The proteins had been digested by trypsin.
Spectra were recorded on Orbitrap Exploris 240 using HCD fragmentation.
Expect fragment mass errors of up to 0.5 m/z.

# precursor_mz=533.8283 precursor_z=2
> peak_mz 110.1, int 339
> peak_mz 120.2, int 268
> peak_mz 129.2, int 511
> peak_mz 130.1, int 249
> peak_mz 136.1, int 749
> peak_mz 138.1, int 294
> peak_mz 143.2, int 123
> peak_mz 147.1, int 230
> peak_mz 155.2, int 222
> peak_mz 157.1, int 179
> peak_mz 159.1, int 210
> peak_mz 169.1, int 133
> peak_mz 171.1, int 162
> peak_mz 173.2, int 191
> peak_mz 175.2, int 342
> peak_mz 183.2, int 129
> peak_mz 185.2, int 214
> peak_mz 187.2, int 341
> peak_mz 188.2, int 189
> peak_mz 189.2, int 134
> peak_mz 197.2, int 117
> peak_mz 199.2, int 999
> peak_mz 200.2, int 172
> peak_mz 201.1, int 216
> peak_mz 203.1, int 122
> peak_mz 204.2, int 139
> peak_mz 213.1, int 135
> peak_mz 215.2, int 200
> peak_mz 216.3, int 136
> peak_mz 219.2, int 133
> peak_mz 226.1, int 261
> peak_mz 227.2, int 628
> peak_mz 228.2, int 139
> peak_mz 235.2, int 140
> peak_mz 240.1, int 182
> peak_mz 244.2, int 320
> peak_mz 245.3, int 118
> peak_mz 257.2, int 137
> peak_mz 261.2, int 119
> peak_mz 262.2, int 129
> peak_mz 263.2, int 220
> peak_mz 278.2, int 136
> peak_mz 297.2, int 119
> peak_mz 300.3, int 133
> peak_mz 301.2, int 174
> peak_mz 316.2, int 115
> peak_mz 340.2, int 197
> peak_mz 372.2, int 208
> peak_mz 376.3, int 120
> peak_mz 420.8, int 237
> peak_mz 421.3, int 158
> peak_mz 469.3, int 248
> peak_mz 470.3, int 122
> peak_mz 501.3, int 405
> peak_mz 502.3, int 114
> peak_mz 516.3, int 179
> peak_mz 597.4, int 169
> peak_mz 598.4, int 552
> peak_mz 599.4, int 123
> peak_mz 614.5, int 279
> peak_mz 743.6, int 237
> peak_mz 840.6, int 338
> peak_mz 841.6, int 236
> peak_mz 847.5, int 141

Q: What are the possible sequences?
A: ILPEIEKPK
Confidence: almost certain, 99%
Other contenders: none

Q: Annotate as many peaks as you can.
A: 147.1: y1; 244.2: y2; 501.3: y4; 614.5: y5; 743.6: y6; 840.6: y7; 420.8: y7^2; 227.2: b2; 129.2: y1-H2O; 226.1: y2-H2O; 597.4: y5-NH3; 199.2: a2; 372.2: y3 or y6^2; 502.3: y4 13C; 841.6: y7 13C

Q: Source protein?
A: Protein transport protein Sec61 subunit alpha (LOC725571, A0A7M7GU49), residues 15 to 23.

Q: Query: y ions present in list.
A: y1, y2, y4, y5, y6 and y7.